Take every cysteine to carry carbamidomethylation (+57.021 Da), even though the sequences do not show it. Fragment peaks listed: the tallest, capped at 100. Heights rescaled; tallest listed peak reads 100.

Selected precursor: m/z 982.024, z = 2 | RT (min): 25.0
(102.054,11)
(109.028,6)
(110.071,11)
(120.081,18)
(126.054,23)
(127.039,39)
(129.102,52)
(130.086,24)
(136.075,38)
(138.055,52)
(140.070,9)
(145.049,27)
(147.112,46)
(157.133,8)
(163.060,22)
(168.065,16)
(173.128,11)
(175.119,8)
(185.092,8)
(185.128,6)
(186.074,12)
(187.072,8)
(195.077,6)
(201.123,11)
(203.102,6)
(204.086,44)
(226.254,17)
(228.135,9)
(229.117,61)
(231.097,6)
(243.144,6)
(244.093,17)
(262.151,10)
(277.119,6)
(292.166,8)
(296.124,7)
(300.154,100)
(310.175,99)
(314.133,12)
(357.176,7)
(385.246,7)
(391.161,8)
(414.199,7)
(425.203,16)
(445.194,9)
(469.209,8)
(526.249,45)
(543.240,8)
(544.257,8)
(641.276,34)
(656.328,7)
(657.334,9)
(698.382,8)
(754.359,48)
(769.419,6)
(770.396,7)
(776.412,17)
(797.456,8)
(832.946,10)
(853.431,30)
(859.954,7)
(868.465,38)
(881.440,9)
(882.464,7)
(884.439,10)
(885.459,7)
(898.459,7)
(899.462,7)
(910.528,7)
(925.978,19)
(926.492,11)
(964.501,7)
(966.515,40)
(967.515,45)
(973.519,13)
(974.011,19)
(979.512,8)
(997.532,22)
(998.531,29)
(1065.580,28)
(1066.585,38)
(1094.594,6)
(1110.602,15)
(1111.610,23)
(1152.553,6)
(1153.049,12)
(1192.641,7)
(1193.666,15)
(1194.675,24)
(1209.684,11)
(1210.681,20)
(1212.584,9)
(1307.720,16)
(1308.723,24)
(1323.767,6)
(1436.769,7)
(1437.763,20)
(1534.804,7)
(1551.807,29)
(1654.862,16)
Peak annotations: imm. E at 102.054, y1-H2O at 129.102, y1-NH3 at 130.086, imm. Y at 136.075, y1 at 147.112, internal AL-CO at 157.133, internal AL at 185.128, internal DA at 187.072, a2 at 201.123, internal LN at 228.135, b2 at 229.117, internal NK at 243.144, internal NE at 244.093, y2-H2O at 292.166, b3 at 300.154, y2 at 310.175, internal LNE at 357.176, internal DALN at 414.199, y3 at 425.203, internal LDTD at 445.194, y4 at 526.249, y5 at 641.276, b6 at 656.328, y6 at 754.359, y7 at 853.431, b8-NH3 at 881.440, b8 at 898.459, b8 isotope at 899.462, y8 at 966.515, y8 isotope at 967.515, precursor-NH3++ at 973.519, b9-H2O at 979.512, b9 at 997.532, y9 at 1065.580, b10 at 1110.602, b11-NH3 at 1192.641, y10 at 1193.666, b11 at 1209.684, y11 at 1307.720, y11 isotope at 1308.723, y12 at 1436.769
Sequences that fit:
1. IDALNENKVLVLDTDYK, 0.99
Bonds covered: 14 of 16; Organism: Bos taurus

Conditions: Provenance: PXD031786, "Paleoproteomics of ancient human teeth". This sample is of Homo sapiens origin. For digestion, trypsin was used. The peptides were measured on Orbitrap Exploris 480.